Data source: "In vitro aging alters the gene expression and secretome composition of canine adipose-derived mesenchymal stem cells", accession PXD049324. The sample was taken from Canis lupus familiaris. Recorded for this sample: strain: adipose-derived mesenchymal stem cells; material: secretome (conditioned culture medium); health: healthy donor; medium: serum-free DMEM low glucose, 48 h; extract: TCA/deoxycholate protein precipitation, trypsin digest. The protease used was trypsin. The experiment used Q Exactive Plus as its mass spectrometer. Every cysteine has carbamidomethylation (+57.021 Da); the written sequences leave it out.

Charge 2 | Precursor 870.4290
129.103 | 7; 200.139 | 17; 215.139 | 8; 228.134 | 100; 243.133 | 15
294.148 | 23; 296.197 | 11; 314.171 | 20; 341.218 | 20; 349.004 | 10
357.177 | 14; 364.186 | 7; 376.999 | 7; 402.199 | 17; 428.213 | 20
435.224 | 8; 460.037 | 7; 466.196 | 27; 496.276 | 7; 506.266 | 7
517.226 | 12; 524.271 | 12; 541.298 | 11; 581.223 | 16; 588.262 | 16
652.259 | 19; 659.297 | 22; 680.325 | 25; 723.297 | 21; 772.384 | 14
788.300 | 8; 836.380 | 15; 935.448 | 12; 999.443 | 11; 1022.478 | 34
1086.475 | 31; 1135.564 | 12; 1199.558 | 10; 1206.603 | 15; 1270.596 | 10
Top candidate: LNLEAISYLAADGDM(ox)K
Confidence: 99%
Formula: C75H122N18O27S | Monoisotopic mass: 1738.8448 Da | Mass error: -0.7 ppm | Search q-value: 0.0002 | Neutral mass: 1738.843 Da | Residues whose order the peaks leave open: L1-N2, G13-D14, M15-K16
Explained peaks: y1-H2O (129.103), a2 (200.139), internal-LE-CO (215.139), b2 (228.134), internal-LE (243.133), y2 (294.148), internal-LEA (314.171), b3 (341.218), internal-NLE (357.177), internal-ISY (364.186), y4-CH4SO (402.199), internal-NLEA (428.213), internal-AISY (435.224), y4 (466.196), y5-CH4SO (517.226), b5-NH3 (524.271), b5 (541.298), y5 (581.223), y6-CH4SO (588.262), y6 (652.259), y7-CH4SO (659.297), y7 (723.297), y8-CH4SO (772.384), y8 (836.380), y9-CH4SO (935.448), y9 (999.443), y10-CH4SO (1022.478), y10 (1086.475), y11-CH4SO (1135.564), y11 (1199.558), y12-CH4SO (1206.603), y12 (1270.596)